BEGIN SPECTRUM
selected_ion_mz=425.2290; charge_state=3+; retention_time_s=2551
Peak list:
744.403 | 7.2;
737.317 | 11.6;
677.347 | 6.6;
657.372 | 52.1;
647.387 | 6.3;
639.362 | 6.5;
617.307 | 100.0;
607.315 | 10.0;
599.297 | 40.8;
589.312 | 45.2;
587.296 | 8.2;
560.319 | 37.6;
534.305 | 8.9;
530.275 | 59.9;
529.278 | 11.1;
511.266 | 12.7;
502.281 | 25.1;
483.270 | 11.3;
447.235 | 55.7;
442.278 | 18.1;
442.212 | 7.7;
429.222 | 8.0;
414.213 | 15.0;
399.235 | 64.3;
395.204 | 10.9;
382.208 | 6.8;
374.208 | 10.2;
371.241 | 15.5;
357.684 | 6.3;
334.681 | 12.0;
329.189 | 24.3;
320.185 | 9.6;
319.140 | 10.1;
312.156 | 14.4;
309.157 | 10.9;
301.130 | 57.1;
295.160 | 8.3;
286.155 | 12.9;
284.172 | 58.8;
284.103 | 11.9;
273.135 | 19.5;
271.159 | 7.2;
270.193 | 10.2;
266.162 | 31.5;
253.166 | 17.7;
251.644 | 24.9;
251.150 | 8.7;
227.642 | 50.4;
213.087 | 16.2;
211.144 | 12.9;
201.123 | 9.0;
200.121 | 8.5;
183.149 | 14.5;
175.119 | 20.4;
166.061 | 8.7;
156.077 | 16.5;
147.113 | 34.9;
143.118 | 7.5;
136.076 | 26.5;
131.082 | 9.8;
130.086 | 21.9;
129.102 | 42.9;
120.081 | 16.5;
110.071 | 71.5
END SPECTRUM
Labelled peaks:
- 147.113: y1+ +K
- 284.172: y2+ +H
- 447.235: y3+ +Y
- 560.319: y4+ +L
- 657.372: y5+ +P
- 329.189: y5++
- 744.403: y6+ +S
- 270.193: b2+ +LR
- 399.235: b3+ +E
- 200.121: b3++
- 530.275: b4+ +M
- 617.307: b5+ +S
- 309.157: b5++
- 357.684: b6++ +P
- 129.102: y1-H2O+
- 130.086: y1-NH3+
- 266.162: y2-H2O+
- 429.222: y7-H2O++
- 253.166: b2-NH3+
- 382.208: b3-NH3+
- 599.297: b5-H2O+
- 371.241: a3+
- 502.281: a4+
- 589.312: a5+
- 183.149: int PL-CO
- 211.144: int PL
- 273.135: int YH-CO
- 301.130: int YH
- 374.208: int PLY
- 414.213: int LYH
- 511.266: int PLYH
- 110.071: imm. H
- 136.076: imm. Y
Sequences that fit:
  LREMSPLYHK [99%]
Chemical formula: C57H92N16O15S
Monoisotopic mass: 1272.6649 Da
Error: +0.2 ppm
Matched intensity: 72%
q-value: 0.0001
Protein: Cysteine desulfurase IscS (nifS, A0A857DIL3)
Location: 378-387
Organism: Dehalobacter restrictus
Residues whose order the peaks leave open: L1-R2

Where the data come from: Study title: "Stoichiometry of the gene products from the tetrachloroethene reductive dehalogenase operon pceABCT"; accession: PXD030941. The biological material was derived from Dehalobacter restrictus. Peptides were generated by digestion with trypsin. Tandem mass spectra were obtained on Orbitrap Exploris 480 by means of HCD fragmentation.